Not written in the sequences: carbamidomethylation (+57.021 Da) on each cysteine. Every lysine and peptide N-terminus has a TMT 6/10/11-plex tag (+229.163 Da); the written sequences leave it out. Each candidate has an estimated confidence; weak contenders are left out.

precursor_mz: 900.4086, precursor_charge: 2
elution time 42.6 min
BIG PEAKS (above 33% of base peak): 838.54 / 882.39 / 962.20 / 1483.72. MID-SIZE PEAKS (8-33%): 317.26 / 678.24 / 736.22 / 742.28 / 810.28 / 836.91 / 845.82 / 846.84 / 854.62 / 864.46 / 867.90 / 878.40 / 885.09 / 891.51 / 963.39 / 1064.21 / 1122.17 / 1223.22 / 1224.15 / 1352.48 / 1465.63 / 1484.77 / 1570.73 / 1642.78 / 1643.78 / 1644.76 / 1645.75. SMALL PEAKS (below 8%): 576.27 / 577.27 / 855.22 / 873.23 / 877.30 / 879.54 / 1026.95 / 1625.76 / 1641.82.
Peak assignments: y5 = 576.27; y6 +C = 736.22; y8 +PE = 962.20; y9 +C = 1122.17; y10 +T = 1223.22; y12 +PY = 1483.72; y12++ = 742.28; b1 +S = 317.26; b3 +PY = 577.27; b4 +T = 678.24; b5 +C = 838.54; b7 +PE = 1064.21; b10 +CGA = 1352.48; b11 +I = 1465.63; b12 +C = 1625.76; a5 = 810.28; p-H2O++ = 891.51; y8 M+1 = 963.39; y10 M+1 = 1224.15; y12 M+1 = 1484.77
Putative peptide: SPYTCPECGAICR (0.99)
PTMs: only the fixed ones
Calculated monoisotopic mass: 1798.8004 Da
Error: +1.3 ppm
Explained intensity: 64%
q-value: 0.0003
Precursor neutral mass: 1798.803 Da

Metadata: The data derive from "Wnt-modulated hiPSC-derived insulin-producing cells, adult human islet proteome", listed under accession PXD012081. Sample: Homo sapiens. Digested with trypsin. Measured on Orbitrap Fusion (CID). The fragment scans are low resolution (about ±0.5 m/z).